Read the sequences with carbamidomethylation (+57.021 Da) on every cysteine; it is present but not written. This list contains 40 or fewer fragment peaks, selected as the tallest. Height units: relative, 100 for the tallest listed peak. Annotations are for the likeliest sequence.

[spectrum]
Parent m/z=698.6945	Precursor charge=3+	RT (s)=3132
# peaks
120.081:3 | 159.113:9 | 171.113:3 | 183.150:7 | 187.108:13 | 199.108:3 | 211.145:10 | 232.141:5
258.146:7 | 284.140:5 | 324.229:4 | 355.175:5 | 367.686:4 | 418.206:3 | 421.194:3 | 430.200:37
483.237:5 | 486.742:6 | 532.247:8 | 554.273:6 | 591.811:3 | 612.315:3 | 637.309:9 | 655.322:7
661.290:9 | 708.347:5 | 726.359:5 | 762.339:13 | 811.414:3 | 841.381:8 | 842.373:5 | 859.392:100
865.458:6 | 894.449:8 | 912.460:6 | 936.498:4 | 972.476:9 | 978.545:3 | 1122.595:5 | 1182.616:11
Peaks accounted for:
859.392 y8
430.200 y8^2+
762.339 y7
187.108 b2
1182.616 y11
211.145 PL internal
159.113 a2
661.290 y6
972.476 y9
894.449 b10-H2O
841.381 y8-H2O
532.247 y5
183.150 PL-CO internal
258.146 b3
554.273 PWAGAA internal
486.742 y9^2+
912.460 b10
1122.595 b12
355.175 APW internal
842.373 y8-NH3
483.237 PWAGA internal
232.141 y2
284.140 PW internal
324.229 PLL internal
591.811 y11^2+
418.206 y4
199.108 TP internal
171.113 VA internal
612.315 b6
811.414 b9
421.194 y8-H2O^2+
Peptide call: SVAPWAGAATPLLPTENGEGR
Match confidence: near certain
Modifications: none
Elemental formula: C92H144N26O30
Monoisotopic mass: 2093.0542 Da
Share of listed intensity explained: 88%
Backbone bonds with an ion: 12 of 20
Protein: Interleukin-1 receptor-associated kinase-like 2 (IRAK2, O43187)
Protein positions: 544-564
Neutral mass: 2093.062 Da

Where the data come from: Biological source: Homo sapiens. Fragmented using HCD.